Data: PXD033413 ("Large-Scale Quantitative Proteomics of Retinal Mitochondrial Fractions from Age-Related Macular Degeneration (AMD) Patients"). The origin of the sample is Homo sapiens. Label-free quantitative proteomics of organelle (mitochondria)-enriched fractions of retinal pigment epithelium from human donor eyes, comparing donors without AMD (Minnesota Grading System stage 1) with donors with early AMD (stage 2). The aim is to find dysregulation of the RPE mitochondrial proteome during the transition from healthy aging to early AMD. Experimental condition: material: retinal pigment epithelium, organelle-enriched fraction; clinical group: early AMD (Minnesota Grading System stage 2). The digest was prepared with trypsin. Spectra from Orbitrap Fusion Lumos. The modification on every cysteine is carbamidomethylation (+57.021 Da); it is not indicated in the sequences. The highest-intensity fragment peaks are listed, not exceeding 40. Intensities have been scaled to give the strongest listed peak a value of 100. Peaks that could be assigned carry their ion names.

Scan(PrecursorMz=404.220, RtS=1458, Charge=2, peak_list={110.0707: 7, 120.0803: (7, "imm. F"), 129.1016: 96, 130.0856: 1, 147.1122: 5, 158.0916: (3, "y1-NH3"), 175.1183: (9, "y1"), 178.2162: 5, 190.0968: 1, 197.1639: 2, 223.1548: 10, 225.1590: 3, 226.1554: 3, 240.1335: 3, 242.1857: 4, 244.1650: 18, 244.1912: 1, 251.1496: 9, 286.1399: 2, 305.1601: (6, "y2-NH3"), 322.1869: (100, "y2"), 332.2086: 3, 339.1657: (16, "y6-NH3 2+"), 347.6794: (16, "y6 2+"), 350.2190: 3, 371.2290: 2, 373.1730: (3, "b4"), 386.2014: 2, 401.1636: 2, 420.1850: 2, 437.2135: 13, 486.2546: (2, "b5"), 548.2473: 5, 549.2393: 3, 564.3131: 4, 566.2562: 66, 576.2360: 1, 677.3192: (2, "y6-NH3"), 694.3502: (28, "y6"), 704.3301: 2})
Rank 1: LDSGIFR - leaning
Observed mass: 806.425 Da